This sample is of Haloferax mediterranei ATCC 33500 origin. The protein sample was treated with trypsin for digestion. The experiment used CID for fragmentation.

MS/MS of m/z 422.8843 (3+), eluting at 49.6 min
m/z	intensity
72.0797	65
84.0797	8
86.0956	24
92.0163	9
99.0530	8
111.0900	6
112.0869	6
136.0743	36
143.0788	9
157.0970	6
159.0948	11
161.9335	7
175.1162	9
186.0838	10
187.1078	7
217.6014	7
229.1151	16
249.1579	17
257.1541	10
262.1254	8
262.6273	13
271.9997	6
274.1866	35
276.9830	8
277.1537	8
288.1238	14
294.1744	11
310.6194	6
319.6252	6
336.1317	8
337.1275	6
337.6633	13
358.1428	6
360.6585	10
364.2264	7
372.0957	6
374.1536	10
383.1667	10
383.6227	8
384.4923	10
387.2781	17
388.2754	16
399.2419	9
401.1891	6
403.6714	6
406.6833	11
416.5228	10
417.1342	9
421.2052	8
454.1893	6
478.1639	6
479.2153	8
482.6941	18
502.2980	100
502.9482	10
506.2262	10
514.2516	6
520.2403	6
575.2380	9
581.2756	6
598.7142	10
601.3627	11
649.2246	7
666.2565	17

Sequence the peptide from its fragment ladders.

The precursor at m/z 422.8843, charge 3+, has a neutral mass of 1265.631 Da.

y ladder (C-terminus first), start = water + proton (19.018):
y1 175.1162: +156.0984 = R
y2 274.1866: +99.0704 = V
y3 387.2781: +113.0915 = L/I
y4 502.2980: +115.0199 = D
y5 601.3627: +99.0647 = V
Gap between the last y ion and the whole peptide (MH+): 665.28 = a gap, left open

b ladder, starting at 1.007 for a proton, read from the N-terminus:
b2 277.1537: +276.1464 = a gap (could be L/I + Y, in either order)
b4 506.2262: +229.0725 = a gap (could be D + N, in either order)
b5 666.2565: +160.0303 = C(+57.02)

Result: [gap 276.1464][gap 229.0725]C[Carbamidomethyl]VDLVR, incomplete where a mass is shown. Mass does not tell L from I, so L stands for either.

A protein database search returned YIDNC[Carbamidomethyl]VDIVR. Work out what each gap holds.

Gap 276.1464 -> YI (276.147)
Gap 229.0725 -> DN (229.070)
Total: 1265.607 Da calculated, 1265.631 Da from the precursor.

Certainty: 0.90
Ion assignments: [(175.12, "y1"), (274.19, "y2"), (387.28, "y3"), (502.30, "y4"), (601.36, "y5"), (277.15, "b2"), (506.23, "b4"), (666.26, "b5"), (649.22, "b5-NH3"), (249.16, "a2"), (72.08, "imm(V)"), (86.10, "imm(L/I)"), (112.09, "imm(R-NH3)"), (136.07, "imm(Y)")]